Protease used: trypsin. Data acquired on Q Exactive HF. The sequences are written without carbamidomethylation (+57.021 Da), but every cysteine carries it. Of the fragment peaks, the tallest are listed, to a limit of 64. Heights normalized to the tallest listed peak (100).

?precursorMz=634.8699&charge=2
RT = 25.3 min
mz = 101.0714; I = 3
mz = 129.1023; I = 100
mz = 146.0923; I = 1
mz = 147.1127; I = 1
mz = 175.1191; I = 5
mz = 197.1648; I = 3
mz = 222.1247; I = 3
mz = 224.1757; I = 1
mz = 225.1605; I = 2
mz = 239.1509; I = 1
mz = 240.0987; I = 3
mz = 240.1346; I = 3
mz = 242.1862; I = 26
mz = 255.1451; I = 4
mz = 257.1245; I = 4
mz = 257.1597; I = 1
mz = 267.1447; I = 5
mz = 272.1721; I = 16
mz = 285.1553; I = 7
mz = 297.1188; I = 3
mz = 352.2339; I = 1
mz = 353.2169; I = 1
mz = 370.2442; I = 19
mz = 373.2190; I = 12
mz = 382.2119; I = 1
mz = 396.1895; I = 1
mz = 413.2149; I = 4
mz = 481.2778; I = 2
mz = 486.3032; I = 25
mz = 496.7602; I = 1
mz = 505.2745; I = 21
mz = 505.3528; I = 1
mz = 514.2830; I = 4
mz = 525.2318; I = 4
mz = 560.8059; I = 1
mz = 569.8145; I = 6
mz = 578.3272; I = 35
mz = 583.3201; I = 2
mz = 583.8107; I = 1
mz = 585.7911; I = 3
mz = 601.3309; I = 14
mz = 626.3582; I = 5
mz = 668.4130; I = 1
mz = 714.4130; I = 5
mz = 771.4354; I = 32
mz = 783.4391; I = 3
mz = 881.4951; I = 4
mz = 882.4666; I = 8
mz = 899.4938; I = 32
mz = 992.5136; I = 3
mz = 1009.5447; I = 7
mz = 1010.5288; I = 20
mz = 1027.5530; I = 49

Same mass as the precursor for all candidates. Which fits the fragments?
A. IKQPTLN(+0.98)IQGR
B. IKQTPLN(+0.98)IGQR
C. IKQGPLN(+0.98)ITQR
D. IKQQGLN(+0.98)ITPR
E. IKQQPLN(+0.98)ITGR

D
Count the b and y ions that match: 7 for A, 7 for B, 8 for C, 15 for D and 8 for E.

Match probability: 99%
Peak labels:
1027.5530 y9
578.3272 y10^2
899.4938 y8
771.4354 y7
242.1862 b2
486.3032 y4
505.2745 y9-H2O^2
1010.5288 y9-NH3
370.2442 b3
272.1721 y2
601.3309 y5
373.2190 y3
882.4666 y8-NH3
1009.5447 y9-H2O
569.8145 y10-NH3^2
714.4130 y6
175.1191 y1
626.3582 precursor-NH3^2
514.2830 y9^2
255.1451 y2-NH3
257.1245 internal-QQ
783.4391 b7
101.0714 Q immonium
481.2778 b4-NH3
583.3201 y5-H2O
225.1605 b2-NH3
352.2339 b3-H2O
353.2169 b3-NH3
224.1757 b2-H2O
668.4130 b6
257.1597 internal-KQ